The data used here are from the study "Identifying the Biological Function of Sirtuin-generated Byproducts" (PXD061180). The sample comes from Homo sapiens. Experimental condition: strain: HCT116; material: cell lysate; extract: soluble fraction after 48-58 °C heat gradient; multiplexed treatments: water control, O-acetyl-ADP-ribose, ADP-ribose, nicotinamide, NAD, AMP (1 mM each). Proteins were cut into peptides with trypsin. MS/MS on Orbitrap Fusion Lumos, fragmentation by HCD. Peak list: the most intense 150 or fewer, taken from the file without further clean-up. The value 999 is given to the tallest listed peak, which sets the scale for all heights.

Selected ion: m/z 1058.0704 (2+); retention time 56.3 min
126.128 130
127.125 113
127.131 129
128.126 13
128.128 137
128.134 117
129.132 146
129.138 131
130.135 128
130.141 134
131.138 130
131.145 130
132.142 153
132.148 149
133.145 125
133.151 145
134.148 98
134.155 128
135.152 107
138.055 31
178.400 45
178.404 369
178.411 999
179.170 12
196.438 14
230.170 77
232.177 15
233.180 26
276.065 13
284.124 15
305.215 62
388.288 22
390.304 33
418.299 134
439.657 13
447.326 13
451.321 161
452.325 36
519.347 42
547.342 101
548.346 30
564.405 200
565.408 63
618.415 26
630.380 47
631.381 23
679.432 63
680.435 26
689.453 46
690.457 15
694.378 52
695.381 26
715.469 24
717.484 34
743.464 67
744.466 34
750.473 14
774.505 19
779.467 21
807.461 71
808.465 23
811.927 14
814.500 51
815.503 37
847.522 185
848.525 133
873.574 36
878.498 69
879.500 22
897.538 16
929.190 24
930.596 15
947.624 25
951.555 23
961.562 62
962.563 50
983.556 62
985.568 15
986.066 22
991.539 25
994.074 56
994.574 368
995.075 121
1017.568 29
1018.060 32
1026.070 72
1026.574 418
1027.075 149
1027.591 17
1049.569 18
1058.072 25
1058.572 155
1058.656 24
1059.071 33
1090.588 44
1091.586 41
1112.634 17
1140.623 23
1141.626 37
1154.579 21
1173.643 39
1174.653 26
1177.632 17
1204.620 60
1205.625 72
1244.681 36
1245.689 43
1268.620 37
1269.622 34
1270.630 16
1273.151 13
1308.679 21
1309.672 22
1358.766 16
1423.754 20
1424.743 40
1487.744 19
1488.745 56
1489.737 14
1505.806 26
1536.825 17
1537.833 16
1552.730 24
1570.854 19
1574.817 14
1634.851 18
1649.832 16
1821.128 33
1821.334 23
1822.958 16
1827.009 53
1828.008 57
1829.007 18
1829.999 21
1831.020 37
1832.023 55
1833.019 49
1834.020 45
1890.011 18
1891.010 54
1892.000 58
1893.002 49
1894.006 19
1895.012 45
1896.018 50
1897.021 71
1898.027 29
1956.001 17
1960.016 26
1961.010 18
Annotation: 126.128 reporter ion | 127.125 reporter ion | 127.131 reporter ion | 128.126 reporter ion | 128.128 reporter ion | 128.134 reporter ion | 129.132 reporter ion | 129.138 reporter ion | 130.135 reporter ion | 130.141 reporter ion | 131.138 reporter ion | 131.145 reporter ion | 132.142 reporter ion | 132.148 reporter ion | 133.145 reporter ion | 133.151 reporter ion | 134.148 reporter ion | 134.155 reporter ion | 135.152 reporter ion | 284.124 internal PAD | 305.215 tag ion | 390.304 a1 | 418.299 b1 | 451.321 y1 | 452.325 y1 M+1 | 519.347 a2 | 547.342 b2 | 548.346 b2 M+1 | 564.405 y2 | 565.408 y2 M+1 | 630.380 b3-CH4SO | 631.381 b3-CH4SO M+1 | 679.432 y3 | 680.435 y3 M+1 | 694.378 b3 | 695.381 b3 M+1 | 743.464 b4-CH4SO | 744.466 b4-CH4SO M+1 | 750.473 y4 | 779.467 a4 | 807.461 b4 | 808.465 b4 M+1 | 814.500 b5-CH4SO | 815.503 b5-CH4SO M+1 | 847.522 y5 | 848.525 y5 M+1 | 878.498 b5 | 879.500 b5 M+1 | 961.562 y6 | 962.563 y6 M+1 | 1026.070 p-CH4SO(2+) | 1058.072 p(2+) | 1154.579 b7 | 1173.643 y8-CH4SO | 1174.653 y8-CH4SO M+1 | 1204.620 b8-CH4SO | 1205.625 b8-CH4SO M+1 | 1244.681 y9-CH4SO | 1245.689 y9-CH4SO M+1 | 1268.620 b8 | 1269.622 b8 M+1 | 1270.630 b8 M+2 | 1308.679 y9 | 1309.672 y9 M+1 | 1487.744 b11-CH4SO
Assignment: [TMTpro]-LEM[Oxidation]IAM[Oxidation]ENPADLK[TMTpro]
Estimated probability: 99%
Lower-ranked matches: none found
Mods: a TMTpro tag on the N-terminus, oxidation on M3, oxidation on M6 and a TMTpro tag on K13
Chemical formula: C79[13C]14H157N17[15N]4O29S2
Monoisotopic mass: 2114.1249 Da
Error: +0.7 ppm
Backbone bonds with an ion: 11 of 12
Protein: Ubiquitin-protein ligase E3A (UBE3A, Q05086)